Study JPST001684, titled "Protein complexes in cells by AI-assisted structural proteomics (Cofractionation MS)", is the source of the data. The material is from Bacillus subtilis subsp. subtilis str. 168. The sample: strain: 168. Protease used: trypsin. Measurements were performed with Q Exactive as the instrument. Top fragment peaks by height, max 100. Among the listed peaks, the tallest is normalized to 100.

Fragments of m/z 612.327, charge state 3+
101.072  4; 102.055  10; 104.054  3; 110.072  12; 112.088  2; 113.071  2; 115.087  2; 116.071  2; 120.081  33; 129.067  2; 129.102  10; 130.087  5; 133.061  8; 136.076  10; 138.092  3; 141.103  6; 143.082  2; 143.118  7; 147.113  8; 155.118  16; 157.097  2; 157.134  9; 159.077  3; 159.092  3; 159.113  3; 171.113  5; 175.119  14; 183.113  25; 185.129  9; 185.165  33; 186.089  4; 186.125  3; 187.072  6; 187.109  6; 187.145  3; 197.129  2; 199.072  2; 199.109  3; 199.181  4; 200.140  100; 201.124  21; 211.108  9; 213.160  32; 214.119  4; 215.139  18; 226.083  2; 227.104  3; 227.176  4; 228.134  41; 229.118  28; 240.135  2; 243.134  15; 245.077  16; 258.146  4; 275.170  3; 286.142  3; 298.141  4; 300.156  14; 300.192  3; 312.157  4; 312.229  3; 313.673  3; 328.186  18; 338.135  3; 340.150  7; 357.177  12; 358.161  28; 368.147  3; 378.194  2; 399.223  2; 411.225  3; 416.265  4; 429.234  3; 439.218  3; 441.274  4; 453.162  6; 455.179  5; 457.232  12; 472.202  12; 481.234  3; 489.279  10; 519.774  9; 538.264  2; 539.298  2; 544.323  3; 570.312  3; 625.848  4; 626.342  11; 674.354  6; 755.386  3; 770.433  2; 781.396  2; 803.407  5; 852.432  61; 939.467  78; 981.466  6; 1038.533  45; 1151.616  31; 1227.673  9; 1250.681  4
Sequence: unknown